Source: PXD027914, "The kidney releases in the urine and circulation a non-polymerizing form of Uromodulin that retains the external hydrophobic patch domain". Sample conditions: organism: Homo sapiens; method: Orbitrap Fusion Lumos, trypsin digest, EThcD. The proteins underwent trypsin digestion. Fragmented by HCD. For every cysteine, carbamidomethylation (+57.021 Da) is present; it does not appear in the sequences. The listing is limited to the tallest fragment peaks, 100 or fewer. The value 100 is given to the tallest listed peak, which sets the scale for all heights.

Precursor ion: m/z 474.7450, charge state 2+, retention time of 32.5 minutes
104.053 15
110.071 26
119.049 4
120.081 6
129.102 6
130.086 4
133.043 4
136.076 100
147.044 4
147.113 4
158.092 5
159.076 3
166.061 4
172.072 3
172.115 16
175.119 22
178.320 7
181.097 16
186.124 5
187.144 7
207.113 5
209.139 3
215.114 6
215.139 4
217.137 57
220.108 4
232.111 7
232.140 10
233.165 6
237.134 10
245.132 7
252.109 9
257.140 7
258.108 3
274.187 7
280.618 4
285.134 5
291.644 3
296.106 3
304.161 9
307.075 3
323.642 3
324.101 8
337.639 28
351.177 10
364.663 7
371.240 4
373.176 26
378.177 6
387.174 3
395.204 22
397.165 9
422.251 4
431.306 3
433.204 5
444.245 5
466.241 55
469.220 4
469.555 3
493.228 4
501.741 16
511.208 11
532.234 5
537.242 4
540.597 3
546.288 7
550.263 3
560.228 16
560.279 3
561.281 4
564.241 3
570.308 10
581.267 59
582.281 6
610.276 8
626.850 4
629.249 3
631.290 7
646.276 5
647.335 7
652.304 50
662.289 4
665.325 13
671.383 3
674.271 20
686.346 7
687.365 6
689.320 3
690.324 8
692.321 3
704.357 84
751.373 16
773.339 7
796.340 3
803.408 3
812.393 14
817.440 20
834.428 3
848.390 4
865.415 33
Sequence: MLGTIEER, almost certain
PTMs: none | Monoisotopic mass: 947.4746 Da | Explained intensity: 22% | Cleavages seen: 7 of 7 | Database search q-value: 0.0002
Fragment ions:
175.119  y1
304.161  y2
433.204  y3
546.288  y4
647.335  y5
704.357  y6
817.440  y7
245.132  b2
158.092  y1-NH3
686.346  y6-H2O
217.137  a2
104.053  M immonium
Likely also present: YCVHNVADAYGR (3+), giving y2 232.140, b2 324.101, y3 395.204, y4 466.241, b4 560.228, y5 581.267, y6 652.304, b5 674.271, y7 751.373, b6 773.339, y8 865.415